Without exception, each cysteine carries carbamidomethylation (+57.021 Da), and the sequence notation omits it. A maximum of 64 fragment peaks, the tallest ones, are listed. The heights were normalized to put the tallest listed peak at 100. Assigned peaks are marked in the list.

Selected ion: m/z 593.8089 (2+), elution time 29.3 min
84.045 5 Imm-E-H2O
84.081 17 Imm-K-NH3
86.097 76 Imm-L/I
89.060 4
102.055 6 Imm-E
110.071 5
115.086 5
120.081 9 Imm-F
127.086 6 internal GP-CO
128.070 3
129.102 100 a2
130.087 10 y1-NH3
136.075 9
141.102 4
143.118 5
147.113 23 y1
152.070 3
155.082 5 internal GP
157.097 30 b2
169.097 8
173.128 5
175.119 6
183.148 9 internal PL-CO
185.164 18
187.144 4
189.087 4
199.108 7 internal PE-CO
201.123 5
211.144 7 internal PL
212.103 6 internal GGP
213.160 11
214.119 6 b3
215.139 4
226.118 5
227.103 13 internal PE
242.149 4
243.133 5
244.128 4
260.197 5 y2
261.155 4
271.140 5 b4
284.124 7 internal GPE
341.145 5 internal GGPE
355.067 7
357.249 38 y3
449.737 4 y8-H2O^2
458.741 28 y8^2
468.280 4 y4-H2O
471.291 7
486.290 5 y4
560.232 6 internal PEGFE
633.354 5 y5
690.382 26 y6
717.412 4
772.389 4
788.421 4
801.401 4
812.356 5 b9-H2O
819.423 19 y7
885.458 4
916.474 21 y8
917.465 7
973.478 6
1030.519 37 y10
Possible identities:
#1 GVGGPEGFEPLK | 99%
Modified residues: none | Calculated monoisotopic mass: 1185.6030 Da | Precursor error: +0.2 ppm | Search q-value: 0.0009 | Protein's organism: Pseudoramibacter alactolyticus | Order not fixed by the main ion series: G1-V2

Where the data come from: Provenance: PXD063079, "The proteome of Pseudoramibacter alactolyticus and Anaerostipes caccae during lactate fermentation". Organisms in this study: Anaerostipes caccae and Pseudoramibacter alactolyticus. The sample: material: cells; time: mid-exponential phase. Protease: trypsin. Acquisition details: instrument Q Exactive, fragmentation HCD.